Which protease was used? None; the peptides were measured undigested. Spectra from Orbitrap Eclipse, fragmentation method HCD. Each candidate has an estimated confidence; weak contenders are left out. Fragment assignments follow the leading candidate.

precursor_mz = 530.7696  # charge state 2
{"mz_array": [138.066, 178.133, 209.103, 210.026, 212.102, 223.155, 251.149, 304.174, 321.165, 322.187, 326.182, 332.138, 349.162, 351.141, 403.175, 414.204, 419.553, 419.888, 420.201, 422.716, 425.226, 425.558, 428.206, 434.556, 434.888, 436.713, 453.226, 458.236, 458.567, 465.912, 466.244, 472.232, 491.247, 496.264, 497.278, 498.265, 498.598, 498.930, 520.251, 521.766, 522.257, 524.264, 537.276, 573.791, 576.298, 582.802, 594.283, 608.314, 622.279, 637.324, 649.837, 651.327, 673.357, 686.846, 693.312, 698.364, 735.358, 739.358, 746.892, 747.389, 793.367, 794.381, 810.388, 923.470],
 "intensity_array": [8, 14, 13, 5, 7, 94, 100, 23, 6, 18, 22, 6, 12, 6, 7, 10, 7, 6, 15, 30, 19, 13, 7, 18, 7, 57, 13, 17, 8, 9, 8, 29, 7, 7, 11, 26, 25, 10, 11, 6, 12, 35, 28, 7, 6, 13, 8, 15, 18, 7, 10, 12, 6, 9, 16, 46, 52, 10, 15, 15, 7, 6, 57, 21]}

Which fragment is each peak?
y3 at 326.182, y5 at 537.276, y6 at 608.314, y7 at 739.358, y8 at 810.388, y9 at 923.470, b2 at 251.149, b3 at 322.187, b4 at 453.226, b5 at 524.264, b7 at 735.358, b8^2 at 436.713, b9^2 at 472.232, y5-17 at 520.251, y8-17 at 793.367, b3-18 at 304.174, a2 at 223.155, p-18^2 at 521.766, p-17^2 at 522.257, internal HA at 209.103, internal PN at 212.102, internal PNH at 349.162

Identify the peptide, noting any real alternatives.
- HLAMAPNHAV (high)